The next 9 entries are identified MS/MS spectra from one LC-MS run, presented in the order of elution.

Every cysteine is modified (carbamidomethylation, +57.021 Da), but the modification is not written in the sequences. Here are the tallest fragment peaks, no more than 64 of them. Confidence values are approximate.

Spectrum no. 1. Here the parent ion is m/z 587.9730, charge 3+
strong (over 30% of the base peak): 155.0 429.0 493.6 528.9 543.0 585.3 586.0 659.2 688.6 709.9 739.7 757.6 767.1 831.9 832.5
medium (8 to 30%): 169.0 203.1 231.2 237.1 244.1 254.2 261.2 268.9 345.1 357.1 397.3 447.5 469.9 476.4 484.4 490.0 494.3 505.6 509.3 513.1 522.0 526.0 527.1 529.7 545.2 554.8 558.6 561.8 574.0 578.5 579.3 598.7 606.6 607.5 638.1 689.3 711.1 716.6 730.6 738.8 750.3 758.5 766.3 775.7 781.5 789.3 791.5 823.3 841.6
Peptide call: VMNTFIAEPAASGAARR (confident)
Mods: none; Intensity explained: 32%; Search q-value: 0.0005
Assignments: 659.2 = y13++, 831.9 = y16++, 585.3 = y12++, 528.9 = y11++, 429.0 = y9++, 493.6 = y10++, 688.6 = y7+, 766.3 = y15++, 231.2 = b2+, 689.3 = b6-NH3+, 203.1 = a2+, 345.1 = b3+, 716.6 = b15++

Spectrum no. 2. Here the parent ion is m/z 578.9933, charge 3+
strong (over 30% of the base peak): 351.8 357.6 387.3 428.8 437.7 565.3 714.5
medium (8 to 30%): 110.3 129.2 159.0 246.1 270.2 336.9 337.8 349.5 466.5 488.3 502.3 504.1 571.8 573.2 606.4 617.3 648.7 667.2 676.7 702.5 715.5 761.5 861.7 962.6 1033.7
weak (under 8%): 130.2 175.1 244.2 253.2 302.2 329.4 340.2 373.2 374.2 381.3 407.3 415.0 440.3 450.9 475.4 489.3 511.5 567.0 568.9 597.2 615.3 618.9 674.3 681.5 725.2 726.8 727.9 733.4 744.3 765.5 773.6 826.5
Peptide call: IRPVVHATFPLEEAR (confident)
Mods: none; Intensity explained: 65%; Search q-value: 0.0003; From protein: NAD(P)H-quinone oxidoreductase (BK022_06115, A0A1S1P2Y5)
Assignments: 428.8 = b8-H2O++, 714.5 = y6+, 351.8 = b6++, 437.7 = b8++, 357.6 = y6++, 387.3 = b7++, 565.3 = b5+, 502.3 = b9-H2O++, 962.6 = y8+, 573.2 = precursor-H2O+++, 715.5 = y6+ isotope, 1033.7 = y9+, 702.5 = b6+, 246.1 = y2+, 861.7 = y7+, 270.2 = b2+, 466.5 = b4+, 617.3 = y5+, 504.1 = y4+, 110.3 = Imm-H, 773.6 = b7+, 511.5 = b9++, 175.1 = y1+, 733.4 = y13++

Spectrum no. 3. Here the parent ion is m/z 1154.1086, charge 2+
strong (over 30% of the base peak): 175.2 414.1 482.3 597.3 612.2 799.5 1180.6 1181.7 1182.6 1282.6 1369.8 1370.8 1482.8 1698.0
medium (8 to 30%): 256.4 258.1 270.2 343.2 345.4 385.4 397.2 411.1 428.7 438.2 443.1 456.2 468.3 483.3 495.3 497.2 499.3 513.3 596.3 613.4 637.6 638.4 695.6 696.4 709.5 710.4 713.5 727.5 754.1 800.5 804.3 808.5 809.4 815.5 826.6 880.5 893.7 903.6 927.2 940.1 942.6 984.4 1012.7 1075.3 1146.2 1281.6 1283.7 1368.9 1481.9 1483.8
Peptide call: VADGLGVTIISTPQGVMADHVAR (confident)
Mods: none; Intensity explained: 35%; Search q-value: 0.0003; From protein: Small ribosomal subunit protein uS8 (rpsH, A0A1S1PAI5)
Assignments: 1180.6 = y11+, 482.3 = y4+, 799.5 = y7+, 175.2 = y1+, 597.3 = y5+, 612.2 = b7+, 826.6 = b9+, 1368.9 = y13+, 1481.9 = y14+, 343.2 = b4+, 1281.6 = y12+, 258.1 = a3+, 456.2 = b5+, 513.3 = b6+, 880.5 = y8-H2O+, 808.5 = b9-H2O+, 495.3 = b6-H2O+, 695.6 = b8-H2O+, 713.5 = b8+, 800.5 = y7+ isotope, 345.4 = y3+, 438.2 = b5-H2O+

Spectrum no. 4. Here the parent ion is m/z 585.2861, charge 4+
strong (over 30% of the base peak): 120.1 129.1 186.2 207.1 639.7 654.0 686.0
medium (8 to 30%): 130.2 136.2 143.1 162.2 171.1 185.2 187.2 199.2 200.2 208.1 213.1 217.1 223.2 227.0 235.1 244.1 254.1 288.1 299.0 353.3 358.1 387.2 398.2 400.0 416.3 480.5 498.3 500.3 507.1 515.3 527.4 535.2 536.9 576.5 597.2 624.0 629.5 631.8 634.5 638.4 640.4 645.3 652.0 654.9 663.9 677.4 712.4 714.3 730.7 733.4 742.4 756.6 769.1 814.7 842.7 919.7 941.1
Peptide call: SEPDAARSTAPWTAWGTPPSPR (probable)
Mods: none; Intensity explained: 9%; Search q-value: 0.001; From protein: Acyl-CoA dehydrogenase (TK0001_2093, A0A2N9AMZ1)
Assignments: 686.0 = b13++, 254.1 = y2-H2O+, 814.7 = b15++, 500.3 = b5+, 217.1 = b2+, 712.4 = y13++ or b14-H2O++

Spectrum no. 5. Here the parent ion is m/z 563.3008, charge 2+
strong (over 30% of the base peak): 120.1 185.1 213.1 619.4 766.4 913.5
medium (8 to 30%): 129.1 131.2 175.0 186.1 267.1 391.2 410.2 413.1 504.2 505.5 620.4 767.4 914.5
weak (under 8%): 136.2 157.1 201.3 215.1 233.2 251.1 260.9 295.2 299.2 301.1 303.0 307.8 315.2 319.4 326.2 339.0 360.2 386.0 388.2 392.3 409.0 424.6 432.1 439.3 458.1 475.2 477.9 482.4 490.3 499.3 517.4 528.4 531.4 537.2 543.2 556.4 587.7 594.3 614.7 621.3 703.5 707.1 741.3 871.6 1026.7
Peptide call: VIFFDLTDR (confident)
Mods: none; Intensity explained: 60%; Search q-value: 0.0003
Assignments: 185.1 = a2+, 913.5 = y7+, 213.1 = b2+, 619.4 = y5+, 766.4 = y6+, 120.1 = Imm-F, 504.2 = y4+, 914.5 = y7+ isotope, 175.0 = y1+, 767.4 = y6+ isotope, 391.2 = y3+, 620.4 = y5+ isotope, 360.2 = b3+, 157.1 = y1-H2O+

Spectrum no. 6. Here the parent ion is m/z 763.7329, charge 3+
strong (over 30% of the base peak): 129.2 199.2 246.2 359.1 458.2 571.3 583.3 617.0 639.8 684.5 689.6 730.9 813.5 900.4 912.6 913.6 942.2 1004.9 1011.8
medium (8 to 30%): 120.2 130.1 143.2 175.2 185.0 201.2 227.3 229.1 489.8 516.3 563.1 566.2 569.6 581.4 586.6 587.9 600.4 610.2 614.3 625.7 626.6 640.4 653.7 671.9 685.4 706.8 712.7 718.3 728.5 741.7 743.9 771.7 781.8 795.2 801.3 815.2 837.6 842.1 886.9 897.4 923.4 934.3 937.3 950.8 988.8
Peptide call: AKEELM[Oxidation]QFDGLVVEILPDAR (confident)
Mods: oxidation on M6; Intensity explained: 41%; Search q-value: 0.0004; From protein: Translation initiation factor IF-1 (infA, A0A1S1P2X5)
Assignments: 912.6 = y8+, 813.5 = y7+, 684.5 = y6+, 571.3 = y5+ or b5+, 458.2 = y4+ or b4+, 246.2 = y2+, 583.3 = b10++, 913.6 = y8+ isotope, 689.6 = b12++, 639.8 = b11++, 1011.8 = y9+, 229.1 = y2-NH3+, 120.2 = Imm-F, 685.4 = y6+ isotope, 718.3 = b6+, 175.2 = y1+, 563.1 = y10++

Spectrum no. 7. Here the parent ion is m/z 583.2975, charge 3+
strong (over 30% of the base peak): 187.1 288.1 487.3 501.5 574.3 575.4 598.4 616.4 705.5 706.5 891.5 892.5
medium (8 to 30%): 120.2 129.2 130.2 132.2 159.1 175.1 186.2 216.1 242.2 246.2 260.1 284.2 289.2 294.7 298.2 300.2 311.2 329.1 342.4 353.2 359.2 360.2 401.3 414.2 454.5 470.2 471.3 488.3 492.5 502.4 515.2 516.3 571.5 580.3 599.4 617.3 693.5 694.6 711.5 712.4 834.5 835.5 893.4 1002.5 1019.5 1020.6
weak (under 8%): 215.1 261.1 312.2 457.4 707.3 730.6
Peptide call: TWLNTLQGEMSQIAR (confident)
Mods: none; Intensity explained: 59%; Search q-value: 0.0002
Assignments: 574.3 = y5+, 891.5 = y8+, 705.5 = y6+, 892.5 = y8+ isotope, 288.1 = b2+, 598.4 = b5-H2O+, 616.4 = b5+, 575.4 = y5+ isotope, 487.3 = y4+, 706.5 = y6+ isotope, 359.2 = y3+, 175.1 = y1+, 1019.5 = y9+, 260.1 = a2+, 246.2 = y2+, 1020.6 = y9+ isotope, 159.1 = Imm-W, 401.3 = b3+, 834.5 = y7+, 515.2 = b4+, 353.2 = y6++, 711.5 = b6-H2O+, 360.2 = y3+ isotope

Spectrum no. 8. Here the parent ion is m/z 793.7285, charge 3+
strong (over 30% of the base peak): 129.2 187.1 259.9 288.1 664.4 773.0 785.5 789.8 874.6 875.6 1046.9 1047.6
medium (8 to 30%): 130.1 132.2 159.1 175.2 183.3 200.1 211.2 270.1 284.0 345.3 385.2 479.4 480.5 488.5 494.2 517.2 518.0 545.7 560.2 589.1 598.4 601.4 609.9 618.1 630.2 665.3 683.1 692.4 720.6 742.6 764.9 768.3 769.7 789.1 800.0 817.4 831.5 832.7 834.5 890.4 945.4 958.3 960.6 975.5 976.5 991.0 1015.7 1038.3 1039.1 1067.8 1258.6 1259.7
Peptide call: TWPGSPHATWPWTPIFGGIDR (confident)
Mods: none; Intensity explained: 37%; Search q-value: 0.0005; From protein: Squalene--hopene cyclase (shc, A0A1S1NYH7)
Assignments: 1046.9 = y19++, 874.6 = y8+, 664.4 = y6+, 288.1 = b2+, 875.6 = y8+ isotope, 517.2 = y5+, 609.9 = b11++, 665.3 = y6+ isotope, 975.5 = y9+, 385.2 = b3+, 175.2 = y1+, 834.5 = b8+, 960.6 = b17++ or y17-H2O++, 1258.6 = y11+, 976.5 = y9+ isotope, 159.1 = Imm-W, 270.1 = b2-H2O+, 800.0 = y14-H2O++

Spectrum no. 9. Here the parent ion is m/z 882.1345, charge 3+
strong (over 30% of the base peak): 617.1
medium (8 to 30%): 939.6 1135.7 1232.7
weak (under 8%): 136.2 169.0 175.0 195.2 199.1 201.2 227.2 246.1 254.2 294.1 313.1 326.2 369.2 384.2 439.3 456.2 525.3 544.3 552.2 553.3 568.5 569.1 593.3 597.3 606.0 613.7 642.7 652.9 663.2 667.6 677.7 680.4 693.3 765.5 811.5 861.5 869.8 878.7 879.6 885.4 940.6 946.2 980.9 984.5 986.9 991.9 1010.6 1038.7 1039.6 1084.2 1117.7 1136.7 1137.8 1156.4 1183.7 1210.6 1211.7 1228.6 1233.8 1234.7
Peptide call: LIVILNDNDMSIAPPVGAMSAYLAR (confident)
Mods: none; Intensity explained: 67%; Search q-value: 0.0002; From protein: 1-deoxy-D-xylulose-5-phosphate synthase (dxs, A0A2N9ATQ0)
Assignments: 617.1 = y12++, 939.6 = y9+, 1232.7 = y12+, 1135.7 = y11+, 1233.8 = y12+ isotope, 326.2 = b3+, 1136.7 = y11+ isotope, 568.5 = y11++, 227.2 = b2+, 199.1 = a2+, 940.6 = y9+ isotope, 1210.6 = b11-H2O+, 1211.7 = b11-H2O+ isotope, 680.4 = y6+, 439.3 = b4+, 593.3 = y5+

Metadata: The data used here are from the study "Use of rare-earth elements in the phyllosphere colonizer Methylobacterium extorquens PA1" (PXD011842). Sample organism: Methylorubrum extorquens PA1. Sample conditions: strain: PA1; material: bacterial cells. The peptides come from proteins digested with trypsin. Instrument: Orbitrap Fusion (fragmentation by HCD). Fragment tolerance: 0.5 m/z.